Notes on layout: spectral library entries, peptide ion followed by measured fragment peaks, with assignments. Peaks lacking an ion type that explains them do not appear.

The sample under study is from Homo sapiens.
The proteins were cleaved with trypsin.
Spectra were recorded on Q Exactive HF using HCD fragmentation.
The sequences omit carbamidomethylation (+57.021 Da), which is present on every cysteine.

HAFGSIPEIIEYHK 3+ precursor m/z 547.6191
peak 120.0807 68 immonium F; peak 129.1022 54 y1-H2O; peak 130.0861 35 y1-NH3;
peak 136.0756 77 immonium Y; peak 147.1126 54 y1; peak 181.1085 21 a2;
peak 183.1491 35 int(IP-CO); peak 199.1076 52 int(PE-CO); peak 201.1232 16 int(SI);
peak 209.1031 76 b2; peak 211.1441 28 int(IP); peak 227.1025 100 int(PE);
peak 266.1612 28 y2-H2O; peak 284.1724 49 y2; peak 340.1862 28 int(IPE);
peak 447.2351 27 y3; peak 482.2141 62 b5-H2O; peak 500.2249 65 b5;
peak 514.7752 27 y8²⁺; peak 576.2757 33 y4; peak 585.3137 28 a6;
peak 595.2980 65 b6-H2O; peak 613.3097 59 b6; peak 689.3603 55 y5;
peak 802.4498 48 y6; peak 839.4014 22 b8; peak 931.4868 34 y7;
peak 1028.5413 38 y8
Confidence in the match: near certain, 99%

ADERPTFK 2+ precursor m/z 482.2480
peak 120.0806 51 immonium F; peak 129.1021 100 y1-H2O; peak 130.0861 81 y1-NH3;
peak 147.1127 84 y1; peak 159.0762 33 a2; peak 187.0713 29 b2;
peak 380.2108 13 y6-H2O²⁺; peak 389.2156 43 y6²⁺; peak 670.3143 15 b6;
peak 777.4244 12 y6; peak 789.3886 25 a7; peak 817.3848 13 b7;
peak 892.4464 15 y7
Confidence in the match: very likely, 95%

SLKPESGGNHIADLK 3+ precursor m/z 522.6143
peak 129.1024 100 y1-H2O; peak 130.0864 12 y1-NH3; peak 147.1129 23 y1;
peak 173.1286 21 a2; peak 201.1236 5 b2; peak 242.1864 5 y2-H2O;
peak 260.1971 26 y2; peak 446.2624 4 y4; peak 559.3467 3 y5;
peak 619.3127 10 y12²⁺; peak 1011.5236 7 y10; peak 1140.5647 4 y11
Confidence in the match: near certain, 99%